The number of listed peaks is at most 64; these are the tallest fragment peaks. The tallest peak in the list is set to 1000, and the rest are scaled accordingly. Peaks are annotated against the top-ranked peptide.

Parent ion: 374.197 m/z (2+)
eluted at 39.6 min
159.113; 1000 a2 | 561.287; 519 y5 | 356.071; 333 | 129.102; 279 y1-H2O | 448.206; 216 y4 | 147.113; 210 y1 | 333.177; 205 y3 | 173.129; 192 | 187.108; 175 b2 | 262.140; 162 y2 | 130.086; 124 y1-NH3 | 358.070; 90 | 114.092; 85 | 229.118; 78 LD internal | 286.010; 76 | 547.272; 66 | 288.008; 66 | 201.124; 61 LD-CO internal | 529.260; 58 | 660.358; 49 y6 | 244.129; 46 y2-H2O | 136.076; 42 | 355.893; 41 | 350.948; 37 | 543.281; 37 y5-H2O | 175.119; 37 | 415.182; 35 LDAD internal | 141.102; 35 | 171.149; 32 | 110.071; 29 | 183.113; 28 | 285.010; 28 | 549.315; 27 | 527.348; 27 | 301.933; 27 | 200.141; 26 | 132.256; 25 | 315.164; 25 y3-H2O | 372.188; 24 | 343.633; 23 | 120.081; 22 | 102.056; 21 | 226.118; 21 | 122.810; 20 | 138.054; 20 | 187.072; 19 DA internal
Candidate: SVLDADK, probability 0.99
Modified residues: none
Intensity explained: 68%
From protein: D-lactate dehydrogenase [cytochrome] 1, mitochondrial (DLD1, P32891)
Peptide ends: one end was not made by the enzyme

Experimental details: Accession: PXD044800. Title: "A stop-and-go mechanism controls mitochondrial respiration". Sample species: Saccharomyces cerevisiae. Sample details: material: mitochondria. Cleavage enzyme: trypsin. Instrument of acquisition: Orbitrap Exploris 480.